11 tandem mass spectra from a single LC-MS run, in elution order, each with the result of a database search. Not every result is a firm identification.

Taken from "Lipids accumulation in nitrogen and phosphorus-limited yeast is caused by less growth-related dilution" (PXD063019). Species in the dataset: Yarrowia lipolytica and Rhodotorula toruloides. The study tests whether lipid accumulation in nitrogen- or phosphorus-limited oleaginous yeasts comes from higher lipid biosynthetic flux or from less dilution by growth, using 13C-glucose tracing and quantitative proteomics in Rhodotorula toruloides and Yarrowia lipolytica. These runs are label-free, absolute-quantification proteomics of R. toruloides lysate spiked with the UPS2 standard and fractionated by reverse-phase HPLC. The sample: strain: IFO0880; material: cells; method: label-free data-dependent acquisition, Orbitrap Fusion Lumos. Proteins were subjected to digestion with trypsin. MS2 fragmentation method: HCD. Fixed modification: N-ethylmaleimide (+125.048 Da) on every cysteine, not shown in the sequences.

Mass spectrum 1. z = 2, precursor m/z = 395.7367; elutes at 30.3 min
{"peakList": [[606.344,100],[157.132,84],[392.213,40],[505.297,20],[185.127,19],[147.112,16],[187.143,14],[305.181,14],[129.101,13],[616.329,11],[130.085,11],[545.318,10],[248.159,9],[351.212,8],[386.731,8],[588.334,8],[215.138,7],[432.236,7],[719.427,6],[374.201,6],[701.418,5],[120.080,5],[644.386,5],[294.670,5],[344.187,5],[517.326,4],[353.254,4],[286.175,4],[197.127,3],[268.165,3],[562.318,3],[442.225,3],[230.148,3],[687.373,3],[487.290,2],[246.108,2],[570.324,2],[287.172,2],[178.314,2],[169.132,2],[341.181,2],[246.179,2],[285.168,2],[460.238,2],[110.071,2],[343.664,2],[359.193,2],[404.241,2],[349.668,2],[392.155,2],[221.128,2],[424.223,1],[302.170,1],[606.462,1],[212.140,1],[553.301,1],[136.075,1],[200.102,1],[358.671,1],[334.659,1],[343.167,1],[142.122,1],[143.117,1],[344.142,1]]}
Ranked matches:
1) ALTLSGTK, probability 99%
Precursor error: -1.0 ppm
Matched intensity: 81%
Fragment matches: 129.10 (y1-H2O); 130.09 (y1-NH3); 147.11 (y1); 157.13 (a2); 185.13 (b2); 187.14 (int. LT-CO); 197.13 (int. LT-H2O); 215.14 (int. LT); 230.15 (y2-H2O); 246.11 (int. SGT); 248.16 (y2); 268.17 (b3-H2O); 286.18 (b3); 287.17 (y3-H2O); 294.67 (y6-H2O++); 302.17 (int. TLS); 305.18 (y3); 351.21 (y7-H2O++); 359.19 (int. TLSG); 374.20 (y4-H2O); 386.73 (p-H2O++); 392.21 (y4); 487.29 (y5-H2O); 505.30 (y5); 588.33 (y6-H2O); 606.34 (y6); 701.42 (y7-H2O); 719.43 (y7)

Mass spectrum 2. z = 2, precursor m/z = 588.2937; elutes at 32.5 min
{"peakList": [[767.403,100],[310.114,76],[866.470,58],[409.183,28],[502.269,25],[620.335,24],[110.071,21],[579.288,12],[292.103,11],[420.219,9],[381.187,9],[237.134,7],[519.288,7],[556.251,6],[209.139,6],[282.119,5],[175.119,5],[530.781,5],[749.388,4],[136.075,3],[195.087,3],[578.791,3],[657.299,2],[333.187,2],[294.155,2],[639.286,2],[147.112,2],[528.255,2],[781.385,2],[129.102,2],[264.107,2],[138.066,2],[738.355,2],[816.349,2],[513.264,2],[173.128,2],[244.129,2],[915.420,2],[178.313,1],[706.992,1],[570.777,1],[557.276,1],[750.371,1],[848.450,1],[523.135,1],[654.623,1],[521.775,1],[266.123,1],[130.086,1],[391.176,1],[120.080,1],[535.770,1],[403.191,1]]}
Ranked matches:
1) DGHVFTVSGTR, probability 99%
Precursor error: -0.2 ppm
Matched intensity: 93%
Fragment matches: 110.07 (imm H); 120.08 (imm F); 175.12 (y1); 195.09 (int. GH); 209.14 (int. HV-CO); 237.13 (int. HV); 244.13 (int. VSG); 282.12 (a3); 292.10 (b3-H2O); 294.16 (int. GHV); 310.11 (b3); 333.19 (y3); 381.19 (a4); 391.18 (b4-H2O); 403.19 (y4-NH3); 409.18 (b4); 420.22 (y4); 502.27 (y9++); 519.29 (y5); 521.78 (y10-H2O++); 528.26 (a5); 530.78 (y10++); 556.25 (b5); 579.29 (p-H2O++); 620.34 (y6); 639.29 (b6-H2O); 657.30 (b6); 738.36 (b7-H2O); 749.39 (y7-H2O); 750.37 (y7-NH3); 767.40 (y7); 866.47 (y8)

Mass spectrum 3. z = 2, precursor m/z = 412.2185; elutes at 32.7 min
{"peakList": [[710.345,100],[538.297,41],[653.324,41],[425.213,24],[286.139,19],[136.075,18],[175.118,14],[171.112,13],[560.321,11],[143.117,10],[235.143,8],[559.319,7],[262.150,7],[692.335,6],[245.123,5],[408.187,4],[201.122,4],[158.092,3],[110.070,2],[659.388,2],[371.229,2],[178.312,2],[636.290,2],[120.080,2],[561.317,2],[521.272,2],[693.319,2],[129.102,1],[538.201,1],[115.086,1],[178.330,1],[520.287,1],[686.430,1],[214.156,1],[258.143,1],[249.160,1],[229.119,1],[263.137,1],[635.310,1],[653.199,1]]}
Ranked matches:
1) LGDLYSR, probability 99%
Precursor error: -1.4 ppm
Matched intensity: 86%
Fragment matches: 136.08 (imm Y); 143.12 (a2); 158.09 (y1-NH3); 171.11 (b2); 175.12 (y1); 201.12 (int. DL-CO); 229.12 (int. DL); 245.12 (y2-NH3); 258.14 (a3); 262.15 (y2); 286.14 (b3); 408.19 (y3-NH3); 425.21 (y3); 520.29 (y4-H2O); 521.27 (y4-NH3); 538.30 (y4); 635.31 (y5-H2O); 653.32 (y5); 692.34 (y6-H2O); 693.32 (y6-NH3); 710.35 (y6)

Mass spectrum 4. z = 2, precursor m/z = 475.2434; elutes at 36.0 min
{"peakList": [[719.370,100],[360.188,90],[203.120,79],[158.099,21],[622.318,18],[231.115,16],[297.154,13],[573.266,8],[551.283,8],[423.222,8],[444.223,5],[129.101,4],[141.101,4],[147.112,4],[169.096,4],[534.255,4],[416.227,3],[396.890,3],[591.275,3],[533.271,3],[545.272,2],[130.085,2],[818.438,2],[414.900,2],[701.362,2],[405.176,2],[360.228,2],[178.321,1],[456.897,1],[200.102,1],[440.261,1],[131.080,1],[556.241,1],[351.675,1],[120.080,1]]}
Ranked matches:
1) MVPAQFEK, probability 99%
Precursor error: -1.7 ppm
Matched intensity: 90%
Fragment matches: 120.08 (imm F); 129.10 (y1-H2O); 130.09 (y1-NH3); 141.10 (int. PA-CO); 147.11 (y1); 169.10 (int. PA); 200.10 (int. AQ); 203.12 (a2); 231.12 (b2); 297.15 (int. PAQ); 351.68 (y6-NH3++); 360.19 (y6++); 405.18 (int. QFE); 423.22 (y3); 444.22 (int. PAQF); 533.27 (y4-H2O); 534.26 (y4-NH3); 551.28 (y4); 573.27 (int. PAQFE); 622.32 (y5); 701.36 (y6-H2O); 719.37 (y6); 818.44 (y7)

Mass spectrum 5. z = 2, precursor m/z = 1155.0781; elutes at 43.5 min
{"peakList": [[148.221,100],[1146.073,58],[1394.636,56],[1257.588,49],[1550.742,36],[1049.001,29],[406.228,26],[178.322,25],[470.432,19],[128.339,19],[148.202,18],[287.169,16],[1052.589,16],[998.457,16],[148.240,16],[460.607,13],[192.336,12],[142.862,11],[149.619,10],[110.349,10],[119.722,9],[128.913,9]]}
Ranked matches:
1) IVTTSSAVGVHGNFGQANYSTAK, probability 60%
2) something else, probability 40%
Fragment matches: 406.23 (y4); 1049.00 (y21++); 1052.59 (b11); 1146.07 (p-H2O++); 1257.59 (y12); 1394.64 (y13); 1550.74 (y15)

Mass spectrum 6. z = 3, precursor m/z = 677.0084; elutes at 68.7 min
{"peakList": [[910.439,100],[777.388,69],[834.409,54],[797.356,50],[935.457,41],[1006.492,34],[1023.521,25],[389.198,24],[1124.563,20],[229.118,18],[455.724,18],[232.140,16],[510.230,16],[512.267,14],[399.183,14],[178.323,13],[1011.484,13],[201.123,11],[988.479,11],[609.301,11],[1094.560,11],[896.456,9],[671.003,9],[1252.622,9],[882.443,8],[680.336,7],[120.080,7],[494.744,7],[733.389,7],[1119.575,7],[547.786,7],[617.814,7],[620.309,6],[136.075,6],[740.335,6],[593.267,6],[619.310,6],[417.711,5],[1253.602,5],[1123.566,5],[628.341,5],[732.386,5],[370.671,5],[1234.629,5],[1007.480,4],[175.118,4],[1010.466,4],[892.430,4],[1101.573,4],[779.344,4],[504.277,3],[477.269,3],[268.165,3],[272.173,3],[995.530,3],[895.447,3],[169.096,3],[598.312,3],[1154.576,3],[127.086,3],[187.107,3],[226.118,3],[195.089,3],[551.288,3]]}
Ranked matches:
1) HGPTEAFGLIATGPAVYDGR, probability 99%
Precursor error: -1.5 ppm
Matched intensity: 81%
Fragment matches: 120.08 (imm F); 136.08 (imm Y); 169.10 (int. PA); 175.12 (y1); 195.09 (b2); 226.12 (int. GPA); 232.14 (y2); 268.17 (int. PAV); 370.67 (b7++); 389.20 (y7++); 399.18 (b8++); 417.71 (y8++); 455.72 (b9++); 494.74 (y10-H2O++); 510.23 (y4); 512.27 (b10++); 547.79 (b11++); 551.29 (y11-H2O++); 593.27 (b6); 598.31 (b12++); 609.30 (y5); 617.81 (b13-H2O++); 671.00 (p-H2O+++); 680.34 (y6); 740.34 (b7); 777.39 (y7); 779.34 (b8-H2O); 797.36 (b8); 834.41 (y8); 882.44 (a9); 892.43 (b9-H2O); 910.44 (b9); 935.46 (y9); 988.48 (y10-H2O); 995.53 (a10); 1006.49 (y10); 1023.52 (b10); 1094.56 (b11); 1101.57 (y11-H2O); 1119.58 (y11); 1234.63 (b13-H2O); 1252.62 (b13)

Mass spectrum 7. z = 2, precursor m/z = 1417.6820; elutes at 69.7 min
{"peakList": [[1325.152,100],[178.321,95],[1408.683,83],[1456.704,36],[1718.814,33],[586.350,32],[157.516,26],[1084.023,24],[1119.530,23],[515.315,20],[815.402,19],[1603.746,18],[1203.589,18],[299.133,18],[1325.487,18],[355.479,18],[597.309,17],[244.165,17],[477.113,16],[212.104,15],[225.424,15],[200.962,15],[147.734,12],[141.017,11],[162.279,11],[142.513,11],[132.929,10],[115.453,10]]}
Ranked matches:
1) ANPNSIAFSTLDFSSSSQHAADAGLTPK, probability 90%
Precursor error: -0.9 ppm
Matched intensity: 62%
Fragment matches: 212.10 (int. NP); 244.17 (y2); 299.13 (int. PNS); 515.32 (y5); 586.35 (y6); 597.31 (b6); 815.40 (b8); 1084.02 (y21++); 1119.53 (y22++); 1325.15 (y26++); 1408.68 (p-H2O++); 1456.70 (y15); 1603.75 (y16); 1718.81 (y17)

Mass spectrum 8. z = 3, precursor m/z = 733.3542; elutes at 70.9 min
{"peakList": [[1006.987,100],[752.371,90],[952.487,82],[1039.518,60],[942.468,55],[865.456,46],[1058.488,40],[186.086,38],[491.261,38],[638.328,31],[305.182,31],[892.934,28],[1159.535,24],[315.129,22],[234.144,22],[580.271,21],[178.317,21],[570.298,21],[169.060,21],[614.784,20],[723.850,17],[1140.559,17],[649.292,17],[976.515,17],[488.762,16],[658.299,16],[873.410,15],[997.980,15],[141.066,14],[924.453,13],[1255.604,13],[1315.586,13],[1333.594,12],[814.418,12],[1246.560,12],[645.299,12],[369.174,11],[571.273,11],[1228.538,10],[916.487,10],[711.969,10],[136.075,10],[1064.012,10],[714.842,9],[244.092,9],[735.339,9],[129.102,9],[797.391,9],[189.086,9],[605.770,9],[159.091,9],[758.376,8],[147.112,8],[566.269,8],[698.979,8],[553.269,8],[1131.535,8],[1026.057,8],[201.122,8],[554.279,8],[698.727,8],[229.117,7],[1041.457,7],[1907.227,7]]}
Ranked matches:
1) ANEVRPFEDTSSLNFWASK, probability 99%
Precursor error: -1.5 ppm
Matched intensity: 80%
Fragment matches: 129.10 (y1-H2O); 147.11 (y1); 159.09 (imm W); 169.06 (b2-NH3); 186.09 (b2); 189.09 (int. TS); 201.12 (int. SL); 229.12 (int. EV); 234.14 (y2); 244.09 (int. NE); 305.18 (y3); 315.13 (b3); 491.26 (y4); 553.27 (b5-NH3); 570.30 (b5); 580.27 (b10++); 614.78 (b11-H2O++); 638.33 (y5); 658.30 (b12-H2O++); 714.84 (b13-H2O++); 723.85 (b13++); 735.34 (y6-NH3); 752.37 (y6); 797.39 (b7-NH3); 814.42 (b7); 865.46 (y7); 892.93 (y15++); 942.47 (y16++); 952.49 (y8); 997.98 (y17-H2O++); 1006.99 (y17++); 1039.52 (y9); 1041.46 (b9-NH3); 1058.49 (b9); 1064.01 (y18++); 1131.54 (a10); 1140.56 (y10); 1159.54 (b10); 1246.56 (b11); 1255.60 (y11); 1315.59 (b12-H2O); 1333.59 (b12)

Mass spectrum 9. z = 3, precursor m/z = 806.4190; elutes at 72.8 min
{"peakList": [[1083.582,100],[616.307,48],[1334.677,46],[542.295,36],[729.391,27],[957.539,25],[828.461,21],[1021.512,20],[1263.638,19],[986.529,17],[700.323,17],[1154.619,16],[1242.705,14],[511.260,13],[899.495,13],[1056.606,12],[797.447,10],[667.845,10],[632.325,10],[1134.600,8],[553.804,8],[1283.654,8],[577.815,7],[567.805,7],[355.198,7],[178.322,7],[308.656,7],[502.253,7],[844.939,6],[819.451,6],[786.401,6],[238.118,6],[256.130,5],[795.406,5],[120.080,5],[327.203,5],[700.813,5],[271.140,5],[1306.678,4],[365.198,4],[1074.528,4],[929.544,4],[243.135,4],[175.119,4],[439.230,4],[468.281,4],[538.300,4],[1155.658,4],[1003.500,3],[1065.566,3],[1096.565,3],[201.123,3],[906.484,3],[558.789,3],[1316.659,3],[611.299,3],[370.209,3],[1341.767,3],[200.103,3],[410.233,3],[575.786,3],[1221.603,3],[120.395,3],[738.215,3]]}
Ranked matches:
1) FLHGGPPLSDLEAPSAVLPQSER, probability 99%
Precursor error: -1.4 ppm
Matched intensity: 77%
Fragment matches: 120.08 (imm F); 175.12 (y1); 201.12 (int. LS); 238.12 (int. APS-H2O); 243.14 (int. LE); 256.13 (int. APS); 308.66 (y5++); 355.20 (int. PSAV); 365.20 (y6++); 410.23 (b8++); 468.28 (int. PSAVL); 502.25 (b10-H2O++); 511.26 (b10++); 542.30 (y10++); 567.81 (b11++); 577.82 (y11++); 616.31 (y5); 632.33 (b12++); 667.85 (b13++); 729.39 (y6); 786.40 (b16-H2O++); 795.41 (b16++); 819.45 (b8); 828.46 (y7); 844.94 (b17++); 899.50 (y8); 906.48 (b9); 986.53 (y9); 1003.50 (b10-H2O); 1021.51 (b10); 1065.57 (y10-H2O); 1083.58 (y10); 1134.60 (b11); 1154.62 (y11); 1263.64 (b12); 1283.65 (y12); 1306.68 (a13); 1316.66 (b13-H2O); 1334.68 (b13)

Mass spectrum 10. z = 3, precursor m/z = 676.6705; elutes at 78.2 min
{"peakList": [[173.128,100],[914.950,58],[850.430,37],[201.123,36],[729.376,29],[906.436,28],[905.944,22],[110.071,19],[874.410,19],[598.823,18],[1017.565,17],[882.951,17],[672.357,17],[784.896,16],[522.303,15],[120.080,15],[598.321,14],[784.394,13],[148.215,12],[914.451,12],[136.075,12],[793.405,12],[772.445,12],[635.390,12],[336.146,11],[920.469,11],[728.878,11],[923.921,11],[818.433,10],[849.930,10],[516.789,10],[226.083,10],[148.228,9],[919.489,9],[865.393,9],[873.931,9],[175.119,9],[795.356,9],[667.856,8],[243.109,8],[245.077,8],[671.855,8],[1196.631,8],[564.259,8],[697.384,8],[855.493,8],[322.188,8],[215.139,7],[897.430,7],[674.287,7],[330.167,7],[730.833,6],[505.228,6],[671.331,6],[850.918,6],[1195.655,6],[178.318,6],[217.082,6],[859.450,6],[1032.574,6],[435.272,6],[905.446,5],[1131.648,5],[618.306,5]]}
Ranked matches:
1) SLENQNFYLM[+15.9949]HLSLFR, probability 99%
Precursor error: -1.9 ppm
Matched intensity: 48%
Fragment matches: 110.07 (imm H); 120.08 (imm F); 136.08 (imm Y); 173.13 (a2); 175.12 (y1); 201.12 (b2); 243.11 (int. NQ); 322.19 (y2); 330.17 (b3); 435.27 (y3); 516.79 (y8++); 522.30 (y4); 598.32 (y9++); 598.82 (y9++ isotope); 635.39 (y5); 671.86 (y10++); 728.88 (y11++); 772.45 (y6); 784.39 (y12-NH3++); 784.90 (y12-NH3++ isotope); 849.93 (y13++); 855.49 (y7-CH4SO); 905.45 (y14-H2O++); 905.94 (y14-NH3++); 914.45 (y14++); 919.49 (y7); 1032.57 (y8)

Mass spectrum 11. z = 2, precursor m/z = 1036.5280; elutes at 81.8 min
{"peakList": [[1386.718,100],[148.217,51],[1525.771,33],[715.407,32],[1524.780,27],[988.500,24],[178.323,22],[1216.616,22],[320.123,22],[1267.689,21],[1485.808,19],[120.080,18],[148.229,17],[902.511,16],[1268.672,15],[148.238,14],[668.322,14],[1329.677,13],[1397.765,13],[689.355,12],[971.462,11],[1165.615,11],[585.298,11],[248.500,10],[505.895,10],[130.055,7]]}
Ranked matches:
1) AGTDELVGLDIAEVSVEQAR, probability 90%
Precursor error: -0.9 ppm
Matched intensity: 40%
Fragment matches: 585.30 (y5-NH3); 668.32 (b7-H2O); 689.36 (y6); 971.46 (b10); 988.50 (y9); 1216.62 (y11); 1329.68 (y12); 1386.72 (y13); 1485.81 (y14)